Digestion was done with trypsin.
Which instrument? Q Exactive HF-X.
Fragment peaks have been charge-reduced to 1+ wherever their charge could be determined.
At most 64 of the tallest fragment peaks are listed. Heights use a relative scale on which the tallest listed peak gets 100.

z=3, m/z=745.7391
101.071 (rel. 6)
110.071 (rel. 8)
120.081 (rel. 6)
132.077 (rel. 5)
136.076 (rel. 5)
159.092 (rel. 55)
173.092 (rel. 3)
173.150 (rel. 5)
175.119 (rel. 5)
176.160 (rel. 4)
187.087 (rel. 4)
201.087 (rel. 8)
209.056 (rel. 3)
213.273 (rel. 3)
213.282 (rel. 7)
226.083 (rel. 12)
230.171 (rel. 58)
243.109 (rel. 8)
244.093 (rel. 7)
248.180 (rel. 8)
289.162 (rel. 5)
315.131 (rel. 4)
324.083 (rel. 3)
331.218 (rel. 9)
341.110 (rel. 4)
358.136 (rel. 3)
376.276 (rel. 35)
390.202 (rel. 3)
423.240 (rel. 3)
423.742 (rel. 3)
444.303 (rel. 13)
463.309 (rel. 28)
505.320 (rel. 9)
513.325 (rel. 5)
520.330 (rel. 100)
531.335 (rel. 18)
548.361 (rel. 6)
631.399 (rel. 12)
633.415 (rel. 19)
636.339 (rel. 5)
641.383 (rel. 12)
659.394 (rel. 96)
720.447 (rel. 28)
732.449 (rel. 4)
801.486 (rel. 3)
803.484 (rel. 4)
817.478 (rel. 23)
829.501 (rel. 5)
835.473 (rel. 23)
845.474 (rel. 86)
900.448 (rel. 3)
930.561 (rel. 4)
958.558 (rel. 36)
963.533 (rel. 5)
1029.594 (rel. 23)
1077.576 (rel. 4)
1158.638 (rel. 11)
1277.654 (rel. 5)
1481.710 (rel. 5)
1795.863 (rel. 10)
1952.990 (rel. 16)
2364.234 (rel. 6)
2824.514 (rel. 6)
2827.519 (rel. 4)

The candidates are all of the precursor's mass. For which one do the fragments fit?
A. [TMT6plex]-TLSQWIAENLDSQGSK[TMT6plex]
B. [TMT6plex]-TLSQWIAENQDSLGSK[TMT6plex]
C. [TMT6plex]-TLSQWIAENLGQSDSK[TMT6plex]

B, [TMT6plex]-TLSQWIAENQDSLGSK[TMT6plex]. Looking at matched b and y ions, we get 14 for A, 17 for B and 13 for C.

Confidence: near certain, 99%
Annotation: 520.330 = y3+ | 659.394 = b4+ | 845.474 = b5+ | 230.171 = whole tag | 159.092 = Imm-W | 958.558 = b6+ | 376.276 = y1+ | 720.447 = y5+ | 463.309 = y2+ | 817.478 = a5+ | 1029.594 = b7+ | 835.473 = y6+ | 633.415 = y4+ | 531.335 = b3+ | 444.303 = b2+ | 641.383 = b4-H2O+ | 226.083 = int. EN-H2O | 631.399 = a4+ | 1158.638 = b8+ | 331.218 = b1+ | 201.087 = int. AE | 243.109 = int. NQ | 244.093 = int. EN | 101.071 = Imm-Q | 963.533 = y7+ | 513.325 = b3-H2O+ | 1277.654 = y10+ | 930.561 = a6+ | 315.131 = int. AEN | 1077.576 = y8+ | 173.092 = int. AE-CO | 358.136 = int. NQD